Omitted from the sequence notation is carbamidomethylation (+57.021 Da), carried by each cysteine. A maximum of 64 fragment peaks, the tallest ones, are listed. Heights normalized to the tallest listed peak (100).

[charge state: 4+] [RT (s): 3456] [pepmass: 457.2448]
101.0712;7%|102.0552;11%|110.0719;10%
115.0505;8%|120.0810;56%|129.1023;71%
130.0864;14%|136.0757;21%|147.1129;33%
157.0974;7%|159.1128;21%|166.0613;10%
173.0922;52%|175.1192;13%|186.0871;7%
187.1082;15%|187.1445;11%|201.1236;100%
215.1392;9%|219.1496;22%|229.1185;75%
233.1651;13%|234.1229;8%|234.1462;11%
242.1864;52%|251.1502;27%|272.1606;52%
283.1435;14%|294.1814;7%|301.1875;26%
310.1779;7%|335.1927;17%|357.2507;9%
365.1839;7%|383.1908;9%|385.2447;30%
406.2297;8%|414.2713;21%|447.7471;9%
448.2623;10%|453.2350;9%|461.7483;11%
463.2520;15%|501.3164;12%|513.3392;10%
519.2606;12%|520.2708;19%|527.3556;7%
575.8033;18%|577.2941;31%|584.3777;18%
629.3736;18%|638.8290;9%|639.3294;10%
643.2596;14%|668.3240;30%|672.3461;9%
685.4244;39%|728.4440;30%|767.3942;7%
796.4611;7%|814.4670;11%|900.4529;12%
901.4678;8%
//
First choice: LHGGKPANFLDVGGGATSK
ID confidence: 0.99
Formula: C80H128N24O25
Calculated mass: 1824.9482 Da
Precursor mass error: +1.0 ppm
Cleavages seen: 10 of 18
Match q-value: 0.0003
Precursor neutral mass: 1824.950 Da
Order taken from the database: L1-H2, G3-F9, L10-D11
Assignments:
y1 147.1129
y2 234.1462
y3 335.1927
y4 406.2297
y5 463.2520
y6 520.2708
y7 577.2941
b2 251.1502
b9++ 461.7483
b11++ 575.8033
y1-H2O 129.1023
y1-NH3 130.0864
b9-NH3++ 453.2350
internal GGA 186.0871
immonium H 110.0719
immonium F 120.0810

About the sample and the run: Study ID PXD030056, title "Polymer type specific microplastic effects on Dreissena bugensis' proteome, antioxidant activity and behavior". This one is from Dreissena rostriformis bugensis. Recorded for this sample: material: digestive gland. The digestion used trypsin. Instrument used: Q Exactive HF-X.